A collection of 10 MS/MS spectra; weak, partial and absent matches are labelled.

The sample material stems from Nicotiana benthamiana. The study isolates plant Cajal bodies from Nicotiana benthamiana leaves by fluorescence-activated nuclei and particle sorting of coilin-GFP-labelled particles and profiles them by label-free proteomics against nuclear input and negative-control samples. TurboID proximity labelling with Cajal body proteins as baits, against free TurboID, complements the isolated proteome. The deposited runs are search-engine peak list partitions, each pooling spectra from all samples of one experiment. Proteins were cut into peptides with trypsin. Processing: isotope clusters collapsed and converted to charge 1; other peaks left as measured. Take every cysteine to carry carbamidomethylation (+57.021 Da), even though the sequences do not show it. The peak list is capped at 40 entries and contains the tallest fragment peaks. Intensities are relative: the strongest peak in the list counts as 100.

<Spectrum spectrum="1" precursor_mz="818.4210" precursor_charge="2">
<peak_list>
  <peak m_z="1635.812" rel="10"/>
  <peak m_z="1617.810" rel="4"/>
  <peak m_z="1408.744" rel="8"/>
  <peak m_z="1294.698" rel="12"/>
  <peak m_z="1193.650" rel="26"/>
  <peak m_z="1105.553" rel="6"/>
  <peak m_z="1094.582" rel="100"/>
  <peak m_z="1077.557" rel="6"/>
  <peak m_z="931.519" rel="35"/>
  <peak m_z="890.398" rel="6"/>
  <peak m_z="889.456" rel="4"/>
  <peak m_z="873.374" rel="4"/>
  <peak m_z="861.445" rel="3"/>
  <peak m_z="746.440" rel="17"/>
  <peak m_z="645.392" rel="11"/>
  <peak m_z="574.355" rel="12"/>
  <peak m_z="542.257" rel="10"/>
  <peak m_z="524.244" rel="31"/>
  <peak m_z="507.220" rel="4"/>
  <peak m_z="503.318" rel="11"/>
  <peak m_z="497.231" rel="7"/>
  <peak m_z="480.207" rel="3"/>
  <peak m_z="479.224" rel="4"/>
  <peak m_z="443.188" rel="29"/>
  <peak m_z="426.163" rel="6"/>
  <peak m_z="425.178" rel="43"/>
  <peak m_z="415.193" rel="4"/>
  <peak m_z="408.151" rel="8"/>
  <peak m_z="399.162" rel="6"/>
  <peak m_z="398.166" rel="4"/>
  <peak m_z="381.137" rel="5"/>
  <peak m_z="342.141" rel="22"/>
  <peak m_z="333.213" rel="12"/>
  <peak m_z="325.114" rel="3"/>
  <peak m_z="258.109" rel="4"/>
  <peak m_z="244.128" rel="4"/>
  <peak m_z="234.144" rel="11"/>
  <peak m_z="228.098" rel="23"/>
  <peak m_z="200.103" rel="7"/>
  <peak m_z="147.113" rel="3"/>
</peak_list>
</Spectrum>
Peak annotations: 147.113 y1+ | 200.103 a2+ | 228.098 b2+ | 234.144 y2+ | 244.128 internal ATA | 325.114 b3-NH3+ | 333.213 y3+ | 342.141 b3+ | 415.193 a4+ | 425.178 b4-H2O+ | 426.163 b4-NH3+ | 443.188 b4+ | 503.318 y5+ | 524.244 b5-H2O+ | 542.257 b5+ | 574.355 y6+ | 645.392 y7+ | 746.440 y8+ | 873.374 b8-NH3+ | 890.398 b8+ | 931.519 y10+ | 1077.557 y11-NH3+ | 1094.582 y11+ | 1193.650 y12+ | 1294.698 y13+ | 1408.744 y14+
ID: [Delta:H(2)C(2)]-SNNTVYNATAAGIVSK
Est. probability: 0.65
Competing matches: another sequence or form (prob. 0.35)

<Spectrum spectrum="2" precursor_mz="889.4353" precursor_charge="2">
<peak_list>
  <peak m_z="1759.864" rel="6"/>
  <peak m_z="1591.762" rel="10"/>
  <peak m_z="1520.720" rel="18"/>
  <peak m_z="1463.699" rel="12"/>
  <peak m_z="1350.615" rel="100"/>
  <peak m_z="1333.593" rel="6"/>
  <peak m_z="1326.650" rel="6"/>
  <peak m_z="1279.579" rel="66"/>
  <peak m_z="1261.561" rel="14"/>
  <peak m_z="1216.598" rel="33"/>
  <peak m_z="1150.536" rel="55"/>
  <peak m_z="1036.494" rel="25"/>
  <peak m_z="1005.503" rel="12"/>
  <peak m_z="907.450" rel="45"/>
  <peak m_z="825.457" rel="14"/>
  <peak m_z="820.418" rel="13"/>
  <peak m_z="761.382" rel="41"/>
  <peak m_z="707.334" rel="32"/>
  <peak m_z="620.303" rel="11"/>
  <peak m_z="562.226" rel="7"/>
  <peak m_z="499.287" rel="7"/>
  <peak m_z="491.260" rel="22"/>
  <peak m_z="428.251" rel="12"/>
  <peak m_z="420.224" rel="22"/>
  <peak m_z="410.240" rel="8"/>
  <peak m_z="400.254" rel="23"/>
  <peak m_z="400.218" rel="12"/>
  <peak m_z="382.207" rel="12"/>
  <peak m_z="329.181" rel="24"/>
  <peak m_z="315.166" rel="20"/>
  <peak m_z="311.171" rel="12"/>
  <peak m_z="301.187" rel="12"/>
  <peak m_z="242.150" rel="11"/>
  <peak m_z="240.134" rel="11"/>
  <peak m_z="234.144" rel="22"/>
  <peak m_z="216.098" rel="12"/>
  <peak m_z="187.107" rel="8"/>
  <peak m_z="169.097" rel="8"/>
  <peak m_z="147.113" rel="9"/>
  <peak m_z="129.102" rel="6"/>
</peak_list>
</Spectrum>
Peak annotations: 129.102 y1-H2O+ | 147.113 y1+ | 169.097 b2-H2O+ | 187.107 b2+ | 216.098 internal SAG | 234.144 y2+ | 240.134 b3-H2O+ | 242.150 internal AGL | 315.166 b4+ | 329.181 internal SAGL | 400.254 a5+ | 410.240 b5-H2O+ | 420.224 y3+ | 428.251 b5+ | 491.260 y4+ | 499.287 b6+ | 620.303 y5+ | 707.334 y6+ | 820.418 y7+ | 907.450 y8+ | 1036.494 y9+ | 1150.536 y10+ | 1261.561 y11-H2O+ | 1279.579 y11+ | 1333.593 y12-NH3+ | 1350.615 y12+ | 1463.699 y13+ | 1520.720 y14+ | 1591.762 y15+
ID: VSAGLAENQ[Deamidated]SLSEAWSK
Est. probability: 0.95
Formula: C76H120N20O29 | Monoisotopic mass: 1776.8530 Da | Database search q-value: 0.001

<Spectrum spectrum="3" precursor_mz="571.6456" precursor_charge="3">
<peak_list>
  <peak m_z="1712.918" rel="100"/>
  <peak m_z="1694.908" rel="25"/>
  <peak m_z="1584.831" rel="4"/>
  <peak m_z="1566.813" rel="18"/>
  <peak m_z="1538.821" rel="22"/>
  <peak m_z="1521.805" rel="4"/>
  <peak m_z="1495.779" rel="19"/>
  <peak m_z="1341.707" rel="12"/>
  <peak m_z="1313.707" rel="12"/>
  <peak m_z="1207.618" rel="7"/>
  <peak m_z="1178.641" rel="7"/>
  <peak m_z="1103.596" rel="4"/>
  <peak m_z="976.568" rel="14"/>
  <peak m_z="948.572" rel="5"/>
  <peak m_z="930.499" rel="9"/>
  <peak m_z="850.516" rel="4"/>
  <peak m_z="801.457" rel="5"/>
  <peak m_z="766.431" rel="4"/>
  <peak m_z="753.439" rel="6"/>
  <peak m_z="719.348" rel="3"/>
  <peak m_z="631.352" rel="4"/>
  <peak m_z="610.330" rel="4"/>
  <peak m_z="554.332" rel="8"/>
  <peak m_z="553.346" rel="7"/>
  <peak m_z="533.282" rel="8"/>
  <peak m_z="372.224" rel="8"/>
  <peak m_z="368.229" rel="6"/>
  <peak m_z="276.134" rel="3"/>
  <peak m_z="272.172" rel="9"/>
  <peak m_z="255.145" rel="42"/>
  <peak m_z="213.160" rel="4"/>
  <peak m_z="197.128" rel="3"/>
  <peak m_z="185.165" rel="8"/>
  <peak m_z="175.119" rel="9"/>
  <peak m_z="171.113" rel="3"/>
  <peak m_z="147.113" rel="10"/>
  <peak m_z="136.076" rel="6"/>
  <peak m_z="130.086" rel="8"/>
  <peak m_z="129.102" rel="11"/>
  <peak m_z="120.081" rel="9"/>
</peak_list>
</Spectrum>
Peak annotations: 129.102 y1-H2O+ | 130.086 y1-NH3+ | 136.076 Imm-Y | 147.113 y1+ | 372.224 y4+ | 610.330 b5+ | 766.431 b6+ | 948.572 a8+ | 976.568 b8+ | 1103.596 y9+ | 1178.641 b9+ | 1313.707 a10+ | 1341.707 b10+ | 1495.779 b12+ | 1538.821 y13-H2O+ | 1566.813 b13+ | 1712.918 parent+
ID: RQIPDRPLW[Oxidation]YPGAK
Est. probability: 0.75
Competing matches: another sequence or form (prob. 0.25)

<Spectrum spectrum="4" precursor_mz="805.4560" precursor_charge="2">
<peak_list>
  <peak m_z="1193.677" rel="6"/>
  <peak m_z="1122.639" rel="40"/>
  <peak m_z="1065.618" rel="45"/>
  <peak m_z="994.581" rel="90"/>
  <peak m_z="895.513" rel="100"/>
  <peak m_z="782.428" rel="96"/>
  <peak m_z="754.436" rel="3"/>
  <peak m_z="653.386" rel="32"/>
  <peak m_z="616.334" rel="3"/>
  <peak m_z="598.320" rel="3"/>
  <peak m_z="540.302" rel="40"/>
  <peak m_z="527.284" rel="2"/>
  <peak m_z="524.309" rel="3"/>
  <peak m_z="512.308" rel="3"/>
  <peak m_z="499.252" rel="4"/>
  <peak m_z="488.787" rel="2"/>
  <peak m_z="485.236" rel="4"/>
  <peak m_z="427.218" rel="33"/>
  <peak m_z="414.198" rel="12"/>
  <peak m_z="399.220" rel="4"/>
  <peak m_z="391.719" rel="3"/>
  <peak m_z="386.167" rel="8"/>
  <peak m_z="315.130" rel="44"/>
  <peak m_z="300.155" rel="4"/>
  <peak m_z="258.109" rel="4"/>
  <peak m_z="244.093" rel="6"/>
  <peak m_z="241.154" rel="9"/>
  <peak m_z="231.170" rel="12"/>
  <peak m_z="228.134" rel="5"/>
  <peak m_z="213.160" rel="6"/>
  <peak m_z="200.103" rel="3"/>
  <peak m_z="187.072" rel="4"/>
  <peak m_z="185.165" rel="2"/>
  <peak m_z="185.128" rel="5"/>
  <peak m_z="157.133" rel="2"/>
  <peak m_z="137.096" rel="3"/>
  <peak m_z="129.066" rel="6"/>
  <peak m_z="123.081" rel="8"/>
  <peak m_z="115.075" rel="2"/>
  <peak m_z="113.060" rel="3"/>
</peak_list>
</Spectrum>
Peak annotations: 129.066 internal AG | 157.133 internal AL-CO | 185.128 internal AL | 187.072 internal GE | 200.103 internal AGA | 213.160 a2+ | 228.134 internal VAG | 231.170 y2+ | 241.154 b2+ | 244.093 internal GAD | 258.109 internal ADA | 300.155 internal GEI | 315.130 internal AGAD | 399.220 y4-H2O+ | 427.218 b4+ | 512.308 a5+ | 527.284 y6-H2O+ | 540.302 b5+ | 598.320 y7-H2O+ | 616.334 y7+ | 653.386 b6+ | 754.436 a7+ | 782.428 b7+ | 895.513 b8+ | 994.581 b9+ | 1065.618 b10+ | 1122.639 b11+ | 1193.677 b12+
ID: [Delta:H(2)C(2)]-ITGEILEIVAGADALV
Est. probability: 0.90
Monoisotopic mass: 1608.8974 Da | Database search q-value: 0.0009

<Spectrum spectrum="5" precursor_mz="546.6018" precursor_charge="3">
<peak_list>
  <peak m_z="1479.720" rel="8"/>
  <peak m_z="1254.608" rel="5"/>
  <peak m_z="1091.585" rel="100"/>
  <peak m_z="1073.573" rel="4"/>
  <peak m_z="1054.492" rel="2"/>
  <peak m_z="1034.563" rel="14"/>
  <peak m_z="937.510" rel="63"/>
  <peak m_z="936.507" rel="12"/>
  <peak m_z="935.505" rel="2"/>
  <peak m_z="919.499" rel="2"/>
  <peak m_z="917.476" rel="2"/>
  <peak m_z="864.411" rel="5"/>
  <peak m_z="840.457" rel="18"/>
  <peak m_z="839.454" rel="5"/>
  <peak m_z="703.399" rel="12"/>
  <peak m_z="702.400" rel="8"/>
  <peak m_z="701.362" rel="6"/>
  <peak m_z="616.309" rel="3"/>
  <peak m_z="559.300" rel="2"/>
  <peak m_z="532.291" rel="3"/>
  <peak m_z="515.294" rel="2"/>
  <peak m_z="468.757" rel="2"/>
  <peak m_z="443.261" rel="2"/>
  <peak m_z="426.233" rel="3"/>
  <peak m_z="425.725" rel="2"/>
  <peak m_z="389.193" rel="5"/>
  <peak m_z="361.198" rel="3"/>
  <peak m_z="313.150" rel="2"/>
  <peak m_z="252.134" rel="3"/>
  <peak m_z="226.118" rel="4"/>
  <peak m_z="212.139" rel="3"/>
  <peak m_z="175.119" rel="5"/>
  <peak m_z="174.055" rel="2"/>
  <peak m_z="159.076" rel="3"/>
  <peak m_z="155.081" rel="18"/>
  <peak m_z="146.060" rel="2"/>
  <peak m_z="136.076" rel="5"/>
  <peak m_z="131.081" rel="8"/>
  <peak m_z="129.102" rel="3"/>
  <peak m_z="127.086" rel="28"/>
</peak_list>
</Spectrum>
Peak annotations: 129.102 y1-H2O+ | 131.081 a2+ | 136.076 Imm-Y | 159.076 b2+ | 515.294 y4+ | 701.362 y6+ | 1054.492 y8+ | 1254.608 y10+ | 1479.720 y12+
ID: SAPQSIW[Trp->Kynurenin]YGEDRPK
Est. probability: 0.40
Competing matches: another sequence or form (prob. 0.60)

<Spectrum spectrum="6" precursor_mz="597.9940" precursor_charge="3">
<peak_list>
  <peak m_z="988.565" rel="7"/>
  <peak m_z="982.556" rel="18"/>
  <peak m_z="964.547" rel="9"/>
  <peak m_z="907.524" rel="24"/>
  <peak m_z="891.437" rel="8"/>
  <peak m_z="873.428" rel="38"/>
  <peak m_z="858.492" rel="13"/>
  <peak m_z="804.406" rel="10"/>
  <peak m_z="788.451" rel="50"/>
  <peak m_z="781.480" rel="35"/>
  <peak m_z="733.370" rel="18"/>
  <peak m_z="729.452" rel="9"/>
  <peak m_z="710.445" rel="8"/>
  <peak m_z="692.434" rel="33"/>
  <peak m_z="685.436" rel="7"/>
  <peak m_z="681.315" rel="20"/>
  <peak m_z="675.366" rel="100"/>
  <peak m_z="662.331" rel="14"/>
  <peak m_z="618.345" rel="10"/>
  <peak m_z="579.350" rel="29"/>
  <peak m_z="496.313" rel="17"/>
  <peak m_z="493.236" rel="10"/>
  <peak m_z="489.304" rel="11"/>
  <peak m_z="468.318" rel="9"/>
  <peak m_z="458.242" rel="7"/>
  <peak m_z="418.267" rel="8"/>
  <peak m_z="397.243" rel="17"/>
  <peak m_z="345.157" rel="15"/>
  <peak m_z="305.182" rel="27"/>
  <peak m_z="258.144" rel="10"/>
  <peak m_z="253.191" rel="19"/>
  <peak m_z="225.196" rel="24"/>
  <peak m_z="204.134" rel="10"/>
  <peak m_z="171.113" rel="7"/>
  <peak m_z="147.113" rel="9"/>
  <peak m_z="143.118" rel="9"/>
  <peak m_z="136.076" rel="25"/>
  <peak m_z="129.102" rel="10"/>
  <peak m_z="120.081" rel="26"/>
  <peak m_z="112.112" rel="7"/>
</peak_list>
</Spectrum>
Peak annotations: 120.081 Imm-F | 129.102 y1-H2O+ | 143.118 internal IG-CO | 147.113 y1+ | 171.113 internal IG | 204.134 y2+ | 305.182 y3+ | 345.157 b3+ | 418.267 y4+ | 458.242 b4+ | 489.304 y5+ | 618.345 y6+ | 662.331 b6+ | 675.366 y7+ | 733.370 b7+ | 788.451 y8+ | 804.406 b8+ | 873.428 b9-H2O+ | 891.437 b9+ | 988.565 y10+
ID: [Carbamyl]-VAMIGFAASLLGEAITGK
Est. probability: 0.80
Competing matches: another sequence or form (prob. 0.20)

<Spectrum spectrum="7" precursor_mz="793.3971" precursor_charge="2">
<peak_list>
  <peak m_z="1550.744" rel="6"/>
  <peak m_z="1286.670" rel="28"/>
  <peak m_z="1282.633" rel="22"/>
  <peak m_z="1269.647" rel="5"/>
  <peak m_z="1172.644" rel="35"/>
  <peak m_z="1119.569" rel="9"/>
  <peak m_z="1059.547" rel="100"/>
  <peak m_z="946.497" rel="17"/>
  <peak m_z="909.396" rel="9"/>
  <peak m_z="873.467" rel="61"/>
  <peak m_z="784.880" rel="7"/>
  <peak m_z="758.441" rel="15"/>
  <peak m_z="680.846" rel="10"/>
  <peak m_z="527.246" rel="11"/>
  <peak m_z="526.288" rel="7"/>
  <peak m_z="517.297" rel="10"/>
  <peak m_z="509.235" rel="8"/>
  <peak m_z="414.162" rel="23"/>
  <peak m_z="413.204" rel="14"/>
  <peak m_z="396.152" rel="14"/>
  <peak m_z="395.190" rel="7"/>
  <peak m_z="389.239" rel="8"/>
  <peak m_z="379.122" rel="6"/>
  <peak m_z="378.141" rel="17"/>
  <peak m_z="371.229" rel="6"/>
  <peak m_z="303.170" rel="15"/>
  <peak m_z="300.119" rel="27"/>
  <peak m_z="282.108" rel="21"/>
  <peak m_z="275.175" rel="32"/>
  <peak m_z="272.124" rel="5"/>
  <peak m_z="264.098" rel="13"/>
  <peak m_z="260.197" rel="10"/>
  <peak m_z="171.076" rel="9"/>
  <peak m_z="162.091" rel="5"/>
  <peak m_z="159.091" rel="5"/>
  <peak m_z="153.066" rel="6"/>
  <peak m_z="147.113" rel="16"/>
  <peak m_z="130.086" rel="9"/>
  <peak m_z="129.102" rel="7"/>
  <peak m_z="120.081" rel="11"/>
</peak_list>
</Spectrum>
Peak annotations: 129.102 y1-H2O+ | 130.086 y1-NH3+ | 147.113 y1+ | 159.091 Imm-W | 260.197 y2+ | 272.124 a2+ | 282.108 b2-H2O+ | 300.119 b2+ | 371.229 y3-H2O+ | 389.239 y3+ | 396.152 b3-H2O+ | 414.162 b3+ | 509.235 b4-H2O+ | 517.297 y4+ | 527.246 b4+ | 758.441 y6+ | 784.880 parent-NH3++ | 873.467 y7+ | 1059.547 y8+ | 1269.647 y10-NH3+ | 1286.670 y10+
ID: [Acetyl]-EQNLWDQLQELK
Est. probability: 0.70
Competing matches: another sequence or form (prob. 0.30)

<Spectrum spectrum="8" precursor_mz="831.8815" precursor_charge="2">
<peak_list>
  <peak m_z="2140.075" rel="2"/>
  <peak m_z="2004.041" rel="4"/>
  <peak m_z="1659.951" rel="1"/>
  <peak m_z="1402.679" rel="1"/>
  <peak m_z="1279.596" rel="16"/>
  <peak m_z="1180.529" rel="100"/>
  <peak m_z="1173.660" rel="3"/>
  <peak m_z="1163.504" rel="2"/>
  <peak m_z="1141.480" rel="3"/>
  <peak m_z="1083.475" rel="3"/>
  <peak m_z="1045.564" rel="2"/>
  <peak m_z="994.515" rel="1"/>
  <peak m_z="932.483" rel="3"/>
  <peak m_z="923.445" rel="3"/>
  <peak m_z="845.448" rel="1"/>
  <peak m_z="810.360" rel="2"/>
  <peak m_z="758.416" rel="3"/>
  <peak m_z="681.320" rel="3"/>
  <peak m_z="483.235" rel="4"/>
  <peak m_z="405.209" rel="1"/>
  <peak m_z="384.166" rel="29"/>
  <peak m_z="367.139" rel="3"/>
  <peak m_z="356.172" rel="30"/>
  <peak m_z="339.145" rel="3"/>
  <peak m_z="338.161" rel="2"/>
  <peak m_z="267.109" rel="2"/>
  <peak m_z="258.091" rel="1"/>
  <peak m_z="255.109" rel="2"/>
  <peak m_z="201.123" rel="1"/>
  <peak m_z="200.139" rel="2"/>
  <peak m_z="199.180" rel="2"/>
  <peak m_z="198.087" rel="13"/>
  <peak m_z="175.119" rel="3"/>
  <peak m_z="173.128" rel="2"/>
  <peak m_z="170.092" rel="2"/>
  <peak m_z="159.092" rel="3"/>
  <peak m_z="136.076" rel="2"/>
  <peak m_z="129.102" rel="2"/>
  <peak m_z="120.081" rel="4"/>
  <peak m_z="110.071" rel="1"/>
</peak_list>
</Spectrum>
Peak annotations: 120.081 Imm-F | 159.092 Imm-W | 170.092 a2+ | 175.119 y1+ | 198.087 b2+ | 258.091 internal PC | 356.172 a3+ | 367.139 b3-NH3+ | 384.166 b3+ | 405.209 y3+ | 483.235 b4+ | 681.320 y5+ | 810.360 y6+ | 923.445 y7+ | 1083.475 y8+ | 1163.504 y9-NH3+ | 1180.529 y9+ | 1279.596 y10+
ID: [Delta:H(2)C(2)]-NGWVPCLEFETER
Est. probability: 0.85
Competing matches: another sequence or form (prob. 0.15)
Monoisotopic mass: 1661.7508 Da | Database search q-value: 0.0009

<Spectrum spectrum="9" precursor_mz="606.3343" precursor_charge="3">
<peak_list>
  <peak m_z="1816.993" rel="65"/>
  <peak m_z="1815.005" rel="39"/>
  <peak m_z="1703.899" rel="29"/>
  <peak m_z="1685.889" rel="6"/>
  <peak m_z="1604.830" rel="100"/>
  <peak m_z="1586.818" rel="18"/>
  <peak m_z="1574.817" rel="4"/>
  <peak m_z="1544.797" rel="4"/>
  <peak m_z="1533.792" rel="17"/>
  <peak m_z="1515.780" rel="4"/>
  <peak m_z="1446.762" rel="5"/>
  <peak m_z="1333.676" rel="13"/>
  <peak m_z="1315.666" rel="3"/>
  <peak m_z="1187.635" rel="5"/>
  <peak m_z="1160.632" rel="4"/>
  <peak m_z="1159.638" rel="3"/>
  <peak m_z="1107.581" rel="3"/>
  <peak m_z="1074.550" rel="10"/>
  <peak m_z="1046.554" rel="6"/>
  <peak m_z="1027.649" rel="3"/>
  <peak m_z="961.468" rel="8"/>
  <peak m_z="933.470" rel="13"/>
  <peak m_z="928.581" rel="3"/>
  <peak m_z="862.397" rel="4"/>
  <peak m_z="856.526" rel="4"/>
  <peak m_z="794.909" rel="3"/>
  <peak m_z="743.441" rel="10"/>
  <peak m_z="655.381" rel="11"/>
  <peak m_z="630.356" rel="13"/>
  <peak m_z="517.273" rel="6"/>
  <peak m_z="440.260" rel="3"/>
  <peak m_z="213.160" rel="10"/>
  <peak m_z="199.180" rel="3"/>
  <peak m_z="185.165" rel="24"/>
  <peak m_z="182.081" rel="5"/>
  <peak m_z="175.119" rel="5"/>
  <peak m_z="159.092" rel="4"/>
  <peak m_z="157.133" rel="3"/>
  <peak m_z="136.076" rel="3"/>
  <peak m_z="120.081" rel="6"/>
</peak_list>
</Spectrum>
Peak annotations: 175.119 y1+ | 185.165 a2+ | 213.160 b2+ | 517.273 y4+ | 630.356 y5+ | 743.441 y6+ | 856.526 y7+ | 862.397 b9+ | 933.470 a10+ | 961.468 b10+ | 1046.554 a11+ | 1074.550 b11+ | 1159.638 a12+ | 1160.632 a12+ iso1 | 1187.635 b12+ | 1315.666 y12-H2O+ | 1333.676 y12+ | 1446.762 y13+ | 1515.780 y14-H2O+ | 1533.792 y14+ | 1586.818 y15-H2O+ | 1604.830 y15+ | 1685.889 y16-H2O+ | 1703.899 y16+ | 1816.993 parent+
ID: LVASLPEGGVLLLENVR, carrying a calcium ion in place of two protons (+37.947 Da) at an undetermined site
Est. probability: 0.90

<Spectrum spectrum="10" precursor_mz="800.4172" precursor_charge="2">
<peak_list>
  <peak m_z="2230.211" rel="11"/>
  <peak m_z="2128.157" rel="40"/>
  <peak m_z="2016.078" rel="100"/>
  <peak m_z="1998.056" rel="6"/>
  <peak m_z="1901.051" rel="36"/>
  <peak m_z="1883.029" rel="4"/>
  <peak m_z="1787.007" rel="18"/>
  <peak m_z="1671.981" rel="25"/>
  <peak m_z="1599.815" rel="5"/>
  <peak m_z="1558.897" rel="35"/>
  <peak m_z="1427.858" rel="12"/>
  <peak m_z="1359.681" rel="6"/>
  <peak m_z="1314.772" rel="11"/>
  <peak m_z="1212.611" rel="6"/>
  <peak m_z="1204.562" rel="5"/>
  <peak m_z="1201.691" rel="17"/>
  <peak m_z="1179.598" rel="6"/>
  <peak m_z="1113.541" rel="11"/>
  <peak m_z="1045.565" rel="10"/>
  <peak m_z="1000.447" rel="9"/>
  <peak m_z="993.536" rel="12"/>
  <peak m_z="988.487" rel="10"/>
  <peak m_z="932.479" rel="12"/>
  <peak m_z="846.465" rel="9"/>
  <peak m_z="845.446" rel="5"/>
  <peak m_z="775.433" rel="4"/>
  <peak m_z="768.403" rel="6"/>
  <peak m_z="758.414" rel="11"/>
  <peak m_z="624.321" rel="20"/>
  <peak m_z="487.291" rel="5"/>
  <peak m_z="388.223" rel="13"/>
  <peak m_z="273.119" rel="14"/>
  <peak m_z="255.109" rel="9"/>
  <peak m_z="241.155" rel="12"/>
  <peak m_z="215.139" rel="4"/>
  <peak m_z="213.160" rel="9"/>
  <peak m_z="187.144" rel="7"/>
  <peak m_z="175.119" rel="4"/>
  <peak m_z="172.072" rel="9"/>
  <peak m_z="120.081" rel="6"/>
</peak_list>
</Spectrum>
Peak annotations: 120.081 Imm-F | 175.119 y1+ | 213.160 a2+ | 241.155 b2+ | 388.223 b3+ | 487.291 b4+ | 624.321 y5+ | 1113.541 y9+ | 1212.611 y10+ | 1359.681 y11+
ID: [Delta:H(2)C(2)]-TLFVINFDPHNTR
Est. probability: 0.80
Competing matches: another sequence or form (prob. 0.20)